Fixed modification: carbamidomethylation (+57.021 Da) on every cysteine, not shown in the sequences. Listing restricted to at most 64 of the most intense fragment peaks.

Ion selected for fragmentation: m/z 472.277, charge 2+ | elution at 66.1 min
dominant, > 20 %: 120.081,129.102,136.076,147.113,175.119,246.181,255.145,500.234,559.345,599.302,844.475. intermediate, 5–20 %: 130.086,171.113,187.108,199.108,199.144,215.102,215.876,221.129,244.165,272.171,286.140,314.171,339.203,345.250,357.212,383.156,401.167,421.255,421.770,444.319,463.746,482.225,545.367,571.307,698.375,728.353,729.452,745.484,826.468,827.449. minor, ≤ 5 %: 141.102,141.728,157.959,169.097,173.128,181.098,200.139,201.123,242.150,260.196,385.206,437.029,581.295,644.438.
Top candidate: VN(deam)GIDVVVK [very high]
Modified residues: deamidation on N2
Molecular formula: C42H74N10O14
Monoisotopic mass: 942.5386 Da
Explained intensity: 61%
Taxon: Stylophora pistillata
Interpreted peaks: y1 (147.113), y2 (246.181), y3 (345.250), y4 (444.319), y5 (559.345), y7 (729.452), y8 (844.475), b2 (215.102), b4 (385.206), b5 (500.234), b6 (599.302), b7 (698.375), y1-H2O (129.102), y1-NH3 (130.086), y8-H2O (826.468), y8-NH3 (827.449), b5-H2O (482.225), b6-H2O (581.295), a2 (187.108), a4 (357.212), a6 (571.307), int GI (171.113), int VV (199.144), int N(deam)GI (286.140), int DVV (314.171), int N(deam)GID (401.167)

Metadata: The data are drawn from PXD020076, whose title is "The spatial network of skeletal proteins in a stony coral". The sample was taken from Stylophora pistillata. Bleached skeletal powder cross-linked with BS3 (5 or 10 mM), decalcified in 0.5 M EDTA into soluble and insoluble fractions, SDS-PAGE stacked, in-gel trypsin digestion; C18 reversed-phase LC-MS/MS on Q Exactive HF, cross-link search. Experimental condition: material: skeleton (cleaned skeletal powder); treatment: BS3 cross-linking; extract: EDTA-soluble skeletal organic matrix. Protease: trypsin. Spectra from Q Exactive HF.